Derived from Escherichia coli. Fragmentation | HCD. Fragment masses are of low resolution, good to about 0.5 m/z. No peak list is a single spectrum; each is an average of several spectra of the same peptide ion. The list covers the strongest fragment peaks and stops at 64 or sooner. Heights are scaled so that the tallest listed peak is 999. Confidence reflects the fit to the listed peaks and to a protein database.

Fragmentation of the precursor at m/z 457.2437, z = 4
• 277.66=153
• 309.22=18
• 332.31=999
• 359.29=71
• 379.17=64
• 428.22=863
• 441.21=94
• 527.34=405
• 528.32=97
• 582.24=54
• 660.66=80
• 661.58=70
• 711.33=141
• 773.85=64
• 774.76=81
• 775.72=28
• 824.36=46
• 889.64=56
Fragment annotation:
| m/z | ion |
|---|---|
| 359.29 | y3 +AIR |
| 527.34 | y5 +PA |
| 889.64 | y8 +SFK |
| 582.24 | b4 |
| 711.33 | b5 +E |
| 824.36 | b6 +L |
| 528.32 | y5 13C |
Top hit: HFC[Carbamidomethyl]HELLSFKPAAIR
Assignment confidence: highly likely, 90%
Elemental formula: C84H128N24O20S
Matched intensity: 26%
Bonds covered: 6 of 14
From protein: Hydroxyethylthiazole kinase (thiM, P76423)
Organism: Escherichia coli